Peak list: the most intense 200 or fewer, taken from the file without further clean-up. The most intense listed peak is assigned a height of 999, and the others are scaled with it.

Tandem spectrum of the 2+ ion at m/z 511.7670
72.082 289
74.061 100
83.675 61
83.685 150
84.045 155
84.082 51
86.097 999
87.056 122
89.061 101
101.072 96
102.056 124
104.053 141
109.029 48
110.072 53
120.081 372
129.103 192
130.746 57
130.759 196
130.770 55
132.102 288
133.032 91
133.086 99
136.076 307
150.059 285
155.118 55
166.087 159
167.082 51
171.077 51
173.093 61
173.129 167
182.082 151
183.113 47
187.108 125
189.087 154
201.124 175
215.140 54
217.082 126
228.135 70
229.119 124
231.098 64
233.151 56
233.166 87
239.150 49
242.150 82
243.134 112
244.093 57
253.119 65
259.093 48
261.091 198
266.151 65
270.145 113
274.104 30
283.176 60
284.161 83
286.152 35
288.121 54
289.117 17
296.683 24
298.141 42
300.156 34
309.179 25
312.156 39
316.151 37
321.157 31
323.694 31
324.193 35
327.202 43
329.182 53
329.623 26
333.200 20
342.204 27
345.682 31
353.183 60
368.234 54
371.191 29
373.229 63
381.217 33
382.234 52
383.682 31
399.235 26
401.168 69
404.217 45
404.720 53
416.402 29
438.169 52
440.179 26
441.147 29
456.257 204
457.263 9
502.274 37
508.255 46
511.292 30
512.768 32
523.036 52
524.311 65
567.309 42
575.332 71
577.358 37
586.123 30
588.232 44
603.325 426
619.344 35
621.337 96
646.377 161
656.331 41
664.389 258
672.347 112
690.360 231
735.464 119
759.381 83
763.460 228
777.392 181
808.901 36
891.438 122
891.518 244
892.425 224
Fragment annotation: y1 132.10; b2 286.15; b3 399.24; b4 456.26; b5 603.33; b6 690.36; b6²⁺ 345.68; b7 777.39; b8 891.44; y2-H2O 228.14; y2-NH3 229.12; y3-NH3 316.15; b6-H2O 672.35; b7-H2O 759.38; a5 575.33; internal-SSN 289.12; internal-ELG 300.16; imm(E-H2O) 84.05; imm(L/I) 86.10; imm(N) 87.06; imm(E) 102.06; imm(F) 120.08; b4 isotope 457.26
Assignment: RELGFSSNL - 99%
Modified residues: none | Chemical formula: C44H71N13O15 | Share of listed intensity explained: 33% | Observed mass: 1021.519 Da

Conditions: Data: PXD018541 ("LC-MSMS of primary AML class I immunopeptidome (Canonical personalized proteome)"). The sample was sourced from Homo sapiens. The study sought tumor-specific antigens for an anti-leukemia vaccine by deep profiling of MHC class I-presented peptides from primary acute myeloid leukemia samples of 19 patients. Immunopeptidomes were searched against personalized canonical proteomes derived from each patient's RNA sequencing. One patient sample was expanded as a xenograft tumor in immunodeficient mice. Keep in mind that nobody digested this sample with a protease before measuring it. These spectra were measured on Q Exactive HF.